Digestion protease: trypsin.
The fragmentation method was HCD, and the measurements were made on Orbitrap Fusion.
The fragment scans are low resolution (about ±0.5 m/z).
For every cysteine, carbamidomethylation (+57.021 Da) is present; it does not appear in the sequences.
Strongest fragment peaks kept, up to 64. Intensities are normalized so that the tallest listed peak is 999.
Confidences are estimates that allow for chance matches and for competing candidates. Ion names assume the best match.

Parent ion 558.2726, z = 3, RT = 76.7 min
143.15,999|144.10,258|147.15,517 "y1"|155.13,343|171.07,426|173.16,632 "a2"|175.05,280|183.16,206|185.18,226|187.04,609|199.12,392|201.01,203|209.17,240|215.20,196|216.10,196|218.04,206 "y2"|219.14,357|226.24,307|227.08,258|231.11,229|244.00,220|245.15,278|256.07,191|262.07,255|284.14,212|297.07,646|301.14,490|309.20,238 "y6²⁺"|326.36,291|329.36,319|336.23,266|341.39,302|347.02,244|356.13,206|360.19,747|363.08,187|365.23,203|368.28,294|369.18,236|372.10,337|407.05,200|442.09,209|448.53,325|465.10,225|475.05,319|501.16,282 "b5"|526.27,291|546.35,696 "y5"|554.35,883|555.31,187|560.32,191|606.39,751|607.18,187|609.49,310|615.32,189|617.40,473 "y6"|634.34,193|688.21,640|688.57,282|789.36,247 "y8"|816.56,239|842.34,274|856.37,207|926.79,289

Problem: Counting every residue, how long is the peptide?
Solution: A total of 18 residues.

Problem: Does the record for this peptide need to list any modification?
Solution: No, none to report.

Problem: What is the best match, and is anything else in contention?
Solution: EAADNAVAAATAAAQEAK 99%

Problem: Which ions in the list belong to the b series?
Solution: b5.

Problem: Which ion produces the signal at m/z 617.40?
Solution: m/z 617.40 represents y6, namely the last 6 residues (AAQEAK), charge 1+.

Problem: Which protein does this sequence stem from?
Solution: PH domain-containing protein (AB1Y20_022152, A0AB34JIN8), residues 345 to 362.

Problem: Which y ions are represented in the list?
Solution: y1, y2, y5, y6 and y8.